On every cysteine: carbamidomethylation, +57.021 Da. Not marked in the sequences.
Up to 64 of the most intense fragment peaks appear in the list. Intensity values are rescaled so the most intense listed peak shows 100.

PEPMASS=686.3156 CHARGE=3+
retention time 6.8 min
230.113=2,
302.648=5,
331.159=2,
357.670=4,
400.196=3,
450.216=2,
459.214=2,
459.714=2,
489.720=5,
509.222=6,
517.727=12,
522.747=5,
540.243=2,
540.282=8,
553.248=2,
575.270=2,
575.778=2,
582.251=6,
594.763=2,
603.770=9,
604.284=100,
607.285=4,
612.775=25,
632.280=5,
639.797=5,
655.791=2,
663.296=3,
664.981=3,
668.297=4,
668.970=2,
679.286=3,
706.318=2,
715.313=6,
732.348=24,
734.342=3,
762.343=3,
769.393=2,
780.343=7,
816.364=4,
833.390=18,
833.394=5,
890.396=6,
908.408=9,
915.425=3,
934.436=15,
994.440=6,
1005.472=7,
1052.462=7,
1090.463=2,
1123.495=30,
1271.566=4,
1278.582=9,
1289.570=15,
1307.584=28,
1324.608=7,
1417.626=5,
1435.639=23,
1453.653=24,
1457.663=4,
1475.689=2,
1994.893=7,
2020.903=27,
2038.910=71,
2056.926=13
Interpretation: EVSHEPTQSGATTQPQM[Oxidation]GR 0.90
Formula: C82H133N27O33S
Theoretical neutral mass: 2055.9280 Da
Mass error: -1.5 ppm
Share of listed intensity explained: 64%
Cleavages seen: 8 of 18
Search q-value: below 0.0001
Protein: Chaperone protein ClpB (clpB, B2UQD4)
Protein positions: 66-84
Precursor neutral mass: 2055.925 Da
Order not fixed by the main ion series: E1-E5, P6-T7, S9-G10, P15-R19
Assignments:
230.113	internal-TQ
302.648	y5++
331.159	internal-TTQ
459.214	y8-NH3++
459.714	y8-NH3++ iso1
489.720	b9-NH3++
517.727	b10-H2O++
522.747	y10-H2O++
553.248	b11-H2O++
575.270	y11++
582.251	b5
603.770	b12-H2O++
604.284	y5
612.775	b12++
663.296	b13++
664.981	precursor-CH4SO+++
715.313	y6-NH3
732.348	y6
762.343	b7-H2O
769.393	y7-CH4SO
780.343	b7
816.364	y7-NH3
833.394	y7
890.396	b8-H2O
908.408	b8
934.436	y8
1005.472	y9
1052.462	b10
1123.495	b11
1307.584	b13-H2O
1435.639	b14-H2O
1453.653	b14
1457.663	y14-H2O
1475.689	y14
2056.926	precursor

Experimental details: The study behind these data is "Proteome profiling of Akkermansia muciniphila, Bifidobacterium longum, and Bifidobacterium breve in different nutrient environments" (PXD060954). Taxonomy: Akkermansia muciniphila ATCC BAA-835. Experimental condition: strain: ATCC BAA-835; treatment: monoculture; medium: BHI base medium; material: cell pellet; time: 24 h. Cleavage enzyme: trypsin. Spectra from timsTOF Pro.